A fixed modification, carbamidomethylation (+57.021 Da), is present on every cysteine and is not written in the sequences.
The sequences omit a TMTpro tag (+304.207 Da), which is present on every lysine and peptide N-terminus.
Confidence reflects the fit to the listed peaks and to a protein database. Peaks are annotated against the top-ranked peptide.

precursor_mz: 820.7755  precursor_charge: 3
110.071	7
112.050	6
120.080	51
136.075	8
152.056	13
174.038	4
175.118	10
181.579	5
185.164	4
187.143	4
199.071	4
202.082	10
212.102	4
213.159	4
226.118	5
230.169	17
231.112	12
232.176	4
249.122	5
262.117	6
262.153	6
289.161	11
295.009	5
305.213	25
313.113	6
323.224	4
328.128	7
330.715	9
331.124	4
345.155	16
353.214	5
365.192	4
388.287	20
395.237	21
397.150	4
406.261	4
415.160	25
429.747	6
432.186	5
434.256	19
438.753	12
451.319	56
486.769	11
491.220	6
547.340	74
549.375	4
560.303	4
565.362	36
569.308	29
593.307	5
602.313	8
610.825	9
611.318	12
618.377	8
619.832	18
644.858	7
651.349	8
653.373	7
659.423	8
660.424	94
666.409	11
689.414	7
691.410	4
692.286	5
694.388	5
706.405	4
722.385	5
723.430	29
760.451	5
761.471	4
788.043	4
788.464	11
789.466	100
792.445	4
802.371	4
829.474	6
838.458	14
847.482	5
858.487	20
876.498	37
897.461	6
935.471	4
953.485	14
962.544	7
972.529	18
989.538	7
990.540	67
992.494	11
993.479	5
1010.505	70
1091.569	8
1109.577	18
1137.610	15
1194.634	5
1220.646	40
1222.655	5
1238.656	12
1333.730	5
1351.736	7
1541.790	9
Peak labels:
| m/z | ion |
|---|---|
| 451.319 | y1 |
| 565.362 | y2 |
| 666.409 | y3 |
| 723.430 | y4 |
| 838.458 | y5 |
| 953.485 | y6 |
| 1010.505 | y7 |
| 1109.577 | y8 |
| 1222.655 | y9 |
| 434.256 | b1 |
| 547.340 | b2 |
| 660.424 | b3 |
| 789.466 | b4 |
| 876.498 | b5 |
| 990.540 | b6 |
| 1137.610 | b7 |
| 1238.656 | b8 |
| 1351.736 | b9 |
| 706.405 | y4-17 |
| 353.214 | y4-18^2+ |
| 935.471 | y6-18 |
| 992.494 | y7-18 |
| 993.479 | y7-17 |
| 1091.569 | y8-18 |
| 858.487 | b5-18 |
| 972.529 | b6-18 |
| 1220.646 | b8-18 |
| 1333.730 | b9-18 |
| 406.261 | a1 |
| 761.471 | a4 |
| 962.544 | a6 |
| 185.164 | int LV-28 |
| 202.082 | int SN |
| 213.159 | int LV |
| 231.112 | int FT-18 |
| 249.122 | int FT |
| 262.117 | int NF |
| 313.113 | int ESN-18 |
| 331.124 | int ESN |
| 120.080 | imm. F |
| 305.213 | tag ion |
Candidates, best first:
* ELLESNFTLVGDDGTNK (99%)
Modifications: only the fixed ones
Chemical formula: C95[13C]14H176N22[15N]4O37
Calculated mass: 2459.3041 Da
Intensity explained: 66%
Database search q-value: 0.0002
Protein: PAT complex subunit CCDC47 (Ccdc47, Q9D024)
Position in protein: 173-189
Protein's organism: Mus musculus
Measured neutral mass: 2459.305 Da

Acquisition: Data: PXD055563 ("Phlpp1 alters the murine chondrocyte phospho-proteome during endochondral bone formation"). Source organism: Mus musculus. Conditions of this sample: material: chondrocytes; extract: phosphopeptide enriched (Fe-NTA); fraction: 01. Enzyme used for proteolysis: trypsin. Spectra were acquired on Orbitrap Fusion Lumos.